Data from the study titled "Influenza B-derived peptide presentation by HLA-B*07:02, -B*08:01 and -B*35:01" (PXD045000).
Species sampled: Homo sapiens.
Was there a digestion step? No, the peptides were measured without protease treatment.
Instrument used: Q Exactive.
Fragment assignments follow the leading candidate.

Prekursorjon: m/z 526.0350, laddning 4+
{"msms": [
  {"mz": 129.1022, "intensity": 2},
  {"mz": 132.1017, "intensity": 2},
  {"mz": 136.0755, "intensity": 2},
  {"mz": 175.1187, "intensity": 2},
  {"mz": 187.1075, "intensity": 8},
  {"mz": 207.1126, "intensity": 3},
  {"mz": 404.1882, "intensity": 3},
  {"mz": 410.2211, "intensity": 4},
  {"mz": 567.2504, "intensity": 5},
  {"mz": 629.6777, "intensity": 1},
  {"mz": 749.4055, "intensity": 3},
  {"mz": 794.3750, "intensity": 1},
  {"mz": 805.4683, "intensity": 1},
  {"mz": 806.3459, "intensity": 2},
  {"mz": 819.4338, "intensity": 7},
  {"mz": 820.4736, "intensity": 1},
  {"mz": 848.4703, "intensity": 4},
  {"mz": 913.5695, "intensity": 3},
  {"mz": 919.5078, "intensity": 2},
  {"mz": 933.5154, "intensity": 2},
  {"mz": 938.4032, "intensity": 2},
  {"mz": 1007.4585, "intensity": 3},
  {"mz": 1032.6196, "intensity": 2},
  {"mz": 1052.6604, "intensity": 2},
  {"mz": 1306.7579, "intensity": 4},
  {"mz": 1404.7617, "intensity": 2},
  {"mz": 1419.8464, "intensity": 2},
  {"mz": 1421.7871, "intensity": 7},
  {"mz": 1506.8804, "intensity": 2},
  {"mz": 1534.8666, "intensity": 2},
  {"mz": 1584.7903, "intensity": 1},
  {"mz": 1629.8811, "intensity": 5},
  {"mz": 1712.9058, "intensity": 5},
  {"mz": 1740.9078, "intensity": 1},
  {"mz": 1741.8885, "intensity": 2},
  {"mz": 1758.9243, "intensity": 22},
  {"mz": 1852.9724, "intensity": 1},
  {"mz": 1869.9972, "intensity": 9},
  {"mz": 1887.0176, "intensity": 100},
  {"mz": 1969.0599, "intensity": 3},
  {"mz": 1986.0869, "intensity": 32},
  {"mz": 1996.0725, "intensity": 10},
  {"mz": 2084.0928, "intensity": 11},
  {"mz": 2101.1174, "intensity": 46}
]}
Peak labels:
mz,ion
175.1187,y1
404.1882,y3
567.2504,y4
794.3750,y6
1629.8811,y13
1758.9243,y14
1887.0176,y15
629.6777,y15^3
1986.0869,y16
1421.7871,b12
1534.8666,b13
1740.9078,y14-H2O
1741.8885,y14-NH3
1869.9972,y15-NH3
1969.0599,y16-NH3
1404.7617,b12-NH3
187.1075,a2
1506.8804,a13
2101.1174,precursor
136.0755,imm Y
Candidates:
- DVKEAIRRLPENLYNDR: 0.99
Calculated mass: 2100.1076 Da
Cleavages seen: 9 of 16
From protein: Cytochrome b-c1 complex subunit 7 (UQCRB, P14927)
Location: 43-59
Precursor neutral mass: 2100.111 Da